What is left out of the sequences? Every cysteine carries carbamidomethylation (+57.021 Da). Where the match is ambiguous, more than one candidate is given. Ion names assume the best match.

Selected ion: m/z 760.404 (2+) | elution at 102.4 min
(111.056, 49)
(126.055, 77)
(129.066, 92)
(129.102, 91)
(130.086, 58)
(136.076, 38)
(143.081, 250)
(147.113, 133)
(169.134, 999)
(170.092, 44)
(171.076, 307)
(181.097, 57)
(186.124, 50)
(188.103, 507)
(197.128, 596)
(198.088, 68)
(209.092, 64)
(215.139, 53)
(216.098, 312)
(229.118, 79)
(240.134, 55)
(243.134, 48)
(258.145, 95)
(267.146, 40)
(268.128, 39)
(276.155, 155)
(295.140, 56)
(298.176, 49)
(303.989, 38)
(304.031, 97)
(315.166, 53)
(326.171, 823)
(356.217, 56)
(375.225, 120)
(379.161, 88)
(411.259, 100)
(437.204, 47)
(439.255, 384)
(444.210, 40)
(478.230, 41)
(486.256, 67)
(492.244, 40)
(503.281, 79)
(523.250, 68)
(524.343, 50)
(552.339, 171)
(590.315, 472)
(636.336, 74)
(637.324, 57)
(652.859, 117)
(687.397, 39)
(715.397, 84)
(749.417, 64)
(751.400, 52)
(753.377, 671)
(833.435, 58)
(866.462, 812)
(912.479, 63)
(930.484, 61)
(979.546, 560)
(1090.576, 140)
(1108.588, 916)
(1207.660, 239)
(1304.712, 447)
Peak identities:
169.134  internal PV-CO
1108.588  y9
326.171  internal PVE
866.462  y7
753.377  y6
197.128  internal PV
979.546  y8
188.103  a2
590.315  y5
1304.712  y11
439.255  internal PVEI
216.098  b2
1207.660  y10
552.339  internal PVEIL
276.155  y2
1090.576  y9-H2O
147.113  y1
375.225  y3
652.859  y11^2+
258.145  y2-H2O
129.102  y1-H2O
379.161  internal YSQ
229.118  internal VE
503.281  y4
636.336  b6-H2O
198.088  b2-H2O
523.250  b5-H2O
486.256  y4-NH3
749.417  b7-H2O
912.479  b8-H2O
130.086  y1-NH3
637.324  b6-NH3
295.140  b3-H2O
356.217  internal EIL
215.139  internal EI-CO
315.166  internal SQV
751.400  prec-H2O^2+
298.176  internal TPV
243.134  internal EI
478.230  internal YSQV
444.210  internal SQVE
492.244  internal LYSQ
136.076  imm. Y
Top candidate: NTPVEILYSQVEK 99%
Modifications: none | Chemical formula: C68H110N16O23 | Share of listed intensity explained: 86% | Bond coverage: 11 of 12 | Organism: Helicobacter cinaedi

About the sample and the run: Source species: Helicobacter cinaedi CCUG 18818 = ATCC BAA-847. The sample: strain: ATCC BAA-847. The proteins were cleaved with trypsin. Run on Q Exactive HF.